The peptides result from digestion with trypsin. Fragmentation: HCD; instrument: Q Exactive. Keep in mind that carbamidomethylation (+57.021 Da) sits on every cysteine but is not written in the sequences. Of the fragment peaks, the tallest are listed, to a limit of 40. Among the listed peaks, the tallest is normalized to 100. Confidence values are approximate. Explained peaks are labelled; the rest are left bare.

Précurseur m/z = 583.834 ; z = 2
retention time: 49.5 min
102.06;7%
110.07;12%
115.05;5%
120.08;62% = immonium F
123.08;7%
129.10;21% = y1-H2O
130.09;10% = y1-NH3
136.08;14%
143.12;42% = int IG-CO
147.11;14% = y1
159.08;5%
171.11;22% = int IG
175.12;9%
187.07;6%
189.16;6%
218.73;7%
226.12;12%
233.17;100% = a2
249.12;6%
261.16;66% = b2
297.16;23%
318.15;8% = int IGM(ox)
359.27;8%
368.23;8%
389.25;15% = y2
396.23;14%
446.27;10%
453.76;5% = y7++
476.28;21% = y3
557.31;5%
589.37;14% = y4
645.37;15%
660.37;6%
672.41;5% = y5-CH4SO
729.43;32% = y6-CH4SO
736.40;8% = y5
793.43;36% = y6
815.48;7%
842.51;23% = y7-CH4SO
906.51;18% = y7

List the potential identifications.
LFIGM(ox)ISK(gg)K
Certainty: confident
Other candidates: nothing close

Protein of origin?
CUGBP Elav-like family member 1 (CELF1, Q92879), residues 110 to 118.

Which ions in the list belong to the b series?
b2.

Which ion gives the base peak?
For m/z 233.17, the assignment is a2: the first 2 residues (LF), charge 1+, minus CO.

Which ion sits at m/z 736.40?
The ion y5 gives the peak at m/z 736.40; it corresponds to the last 5 residues (MISKK), charge 1+.